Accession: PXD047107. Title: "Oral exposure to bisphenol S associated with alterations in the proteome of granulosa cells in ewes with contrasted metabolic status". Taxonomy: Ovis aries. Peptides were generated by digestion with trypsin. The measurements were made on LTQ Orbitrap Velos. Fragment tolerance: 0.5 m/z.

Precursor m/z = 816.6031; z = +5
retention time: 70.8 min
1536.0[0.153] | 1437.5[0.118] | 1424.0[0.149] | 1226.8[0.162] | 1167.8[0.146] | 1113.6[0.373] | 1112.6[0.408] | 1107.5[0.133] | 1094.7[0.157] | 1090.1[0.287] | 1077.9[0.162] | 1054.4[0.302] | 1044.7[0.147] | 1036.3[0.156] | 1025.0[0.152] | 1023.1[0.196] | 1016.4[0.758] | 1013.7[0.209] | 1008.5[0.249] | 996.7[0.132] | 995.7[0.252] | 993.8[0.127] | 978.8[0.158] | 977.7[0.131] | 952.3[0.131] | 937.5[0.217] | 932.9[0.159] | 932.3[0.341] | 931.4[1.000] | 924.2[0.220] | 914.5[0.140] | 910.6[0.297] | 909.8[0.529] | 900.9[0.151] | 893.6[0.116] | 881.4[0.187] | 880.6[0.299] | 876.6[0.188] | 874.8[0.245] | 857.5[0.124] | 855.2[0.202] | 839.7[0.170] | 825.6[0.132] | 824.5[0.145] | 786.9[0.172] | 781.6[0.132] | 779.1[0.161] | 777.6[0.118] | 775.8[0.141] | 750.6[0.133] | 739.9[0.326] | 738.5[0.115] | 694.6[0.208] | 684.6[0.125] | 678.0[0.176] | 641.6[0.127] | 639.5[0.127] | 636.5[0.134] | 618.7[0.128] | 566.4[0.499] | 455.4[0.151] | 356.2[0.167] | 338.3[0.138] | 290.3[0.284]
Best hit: FAHTNIESLVNKYDDDGEGITLFRPSHLTNKFEDR
Match probability: 0.99
PTMs: none
Calculated monoisotopic mass: 4077.9821 Da
Error: -0.7 ppm
Bond coverage: 14 of 34
Residues whose order the peaks leave open: F1-H3, T4-I6, E7-L9, K12-D15, G17-E18, G19-I20, L22-L28, T29-N30, F32-E33, D34-R35
Peak annotations: {"290.3": "y2", "338.3": "b3-18", "356.2": "b3", "455.4": "y7^2", "566.4": "y4", "684.6": "b6", "694.6": "y5", "739.9": "y19^3", "750.6": "y12^2 or b13-18^2", "874.8": "b15^2", "880.6": "y14^2", "909.8": "y7", "910.6": "y7 M+1", "931.4": "y15^2", "995.7": "b9-18", "996.7": "b9-18 M+1", "1013.7": "b9", "1016.4": "y17^2", "1025.0": "b18^2", "1044.7": "b19-18^2", "1094.7": "b10-18", "1112.6": "b10", "1226.8": "b11"}